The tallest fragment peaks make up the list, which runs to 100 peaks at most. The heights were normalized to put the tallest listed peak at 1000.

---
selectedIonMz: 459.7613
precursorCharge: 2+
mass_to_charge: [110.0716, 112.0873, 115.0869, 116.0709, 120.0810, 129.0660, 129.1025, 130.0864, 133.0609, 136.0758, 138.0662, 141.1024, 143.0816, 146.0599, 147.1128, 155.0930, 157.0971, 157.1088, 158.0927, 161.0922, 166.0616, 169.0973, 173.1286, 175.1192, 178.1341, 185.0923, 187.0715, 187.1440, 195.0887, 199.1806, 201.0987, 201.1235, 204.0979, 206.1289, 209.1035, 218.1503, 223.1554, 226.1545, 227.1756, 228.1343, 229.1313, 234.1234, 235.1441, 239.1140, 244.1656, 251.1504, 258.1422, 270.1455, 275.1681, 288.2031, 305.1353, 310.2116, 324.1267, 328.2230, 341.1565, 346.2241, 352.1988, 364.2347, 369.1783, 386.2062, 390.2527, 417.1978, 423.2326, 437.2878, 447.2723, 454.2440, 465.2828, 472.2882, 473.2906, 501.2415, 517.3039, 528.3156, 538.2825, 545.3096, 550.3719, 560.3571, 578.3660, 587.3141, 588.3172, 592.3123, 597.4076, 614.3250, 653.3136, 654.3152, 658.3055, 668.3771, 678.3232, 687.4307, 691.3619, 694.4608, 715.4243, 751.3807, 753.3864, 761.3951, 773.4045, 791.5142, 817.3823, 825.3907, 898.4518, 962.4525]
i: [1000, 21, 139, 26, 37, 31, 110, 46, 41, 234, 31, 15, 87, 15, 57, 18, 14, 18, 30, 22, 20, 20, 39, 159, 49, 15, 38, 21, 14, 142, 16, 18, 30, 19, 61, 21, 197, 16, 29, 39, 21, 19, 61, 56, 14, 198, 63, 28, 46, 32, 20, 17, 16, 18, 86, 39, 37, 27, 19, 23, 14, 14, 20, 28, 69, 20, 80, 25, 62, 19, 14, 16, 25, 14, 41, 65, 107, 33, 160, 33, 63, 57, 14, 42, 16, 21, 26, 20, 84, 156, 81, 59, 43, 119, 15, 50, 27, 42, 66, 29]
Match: HLITLHAN
Confidence in the match: very strong
Formula: C41H67N13O11
Monoisotopic mass: 917.5083 Da
Share of listed intensity explained: 40%
Backbone bonds with an ion: 6 of 7
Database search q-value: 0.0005
Peptide ends: one end was not made by the enzyme
Order taken from the database: H1-L2
Interpreted peaks: imm. H 110.0716, y1 133.0609, y2-NH3 187.0715, y2 204.0979, a2 223.1554, b2 251.1504, int. LIT-H2O 310.2116, y3-NH3 324.1267, int. LIT 328.2230, y3 341.1565, b3-H2O 346.2241, int. TLH 352.1988, b3 364.2347, int. TLHA 423.2326, a4 437.2878, b4-H2O 447.2723, y4 454.2440, b4 465.2828, a5 550.3719, b5-H2O 560.3571, b5 578.3660, y6 668.3771, a6 687.4307, b6 715.4243

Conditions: The study covers Spodoptera frugiperda and Trichoplusia ni. Experimental condition: strain: Sf21; material: cells; extract: tryptic peptides, high pH reversed-phase prefractionated; method: MaxQuant Andromeda peak list, HCD FTMS. Peptides were generated by digestion with trypsin. Multiply charged fragments may be listed at their singly charged m/z, since the data were charge-deconvoluted.